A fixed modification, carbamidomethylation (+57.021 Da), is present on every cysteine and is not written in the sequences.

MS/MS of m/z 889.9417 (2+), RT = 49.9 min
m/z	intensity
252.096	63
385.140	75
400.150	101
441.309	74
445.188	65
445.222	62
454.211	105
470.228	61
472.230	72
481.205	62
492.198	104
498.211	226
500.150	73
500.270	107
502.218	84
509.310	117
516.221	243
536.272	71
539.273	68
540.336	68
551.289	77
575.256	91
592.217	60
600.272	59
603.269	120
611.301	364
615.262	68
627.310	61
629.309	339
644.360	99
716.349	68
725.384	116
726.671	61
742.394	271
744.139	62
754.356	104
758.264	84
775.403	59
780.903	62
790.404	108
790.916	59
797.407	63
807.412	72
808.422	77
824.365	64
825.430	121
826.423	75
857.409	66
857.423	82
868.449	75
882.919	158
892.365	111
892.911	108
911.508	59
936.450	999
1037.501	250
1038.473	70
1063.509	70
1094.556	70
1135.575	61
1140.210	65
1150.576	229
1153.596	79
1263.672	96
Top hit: EAN(+0.98)SIIITPGYGLCAAK
Assignment confidence: medium
Also possible: none in contention
Precursor neutral mass: 1777.869 Da
Peak identities: b4-H2O = 385.140, b5-H2O = 498.211, b5 = 516.221, b6-H2O = 611.301, b6 = 629.309, b7-NH3 = 725.384, b7 = 742.394, y15-H2O++ = 780.903, y16++ = 825.430, b8-NH3 = 826.423, y9 = 936.450, y10 = 1037.501, y11 = 1150.576, y12 = 1263.672

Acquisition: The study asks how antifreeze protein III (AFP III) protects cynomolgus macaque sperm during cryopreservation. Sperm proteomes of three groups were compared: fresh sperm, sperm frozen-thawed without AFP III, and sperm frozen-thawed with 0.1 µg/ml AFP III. Recorded for this sample: organism: Macaca fascicularis; material: sperm. The proteins were cleaved with trypsin. The measurements were made on timsTOF Pro.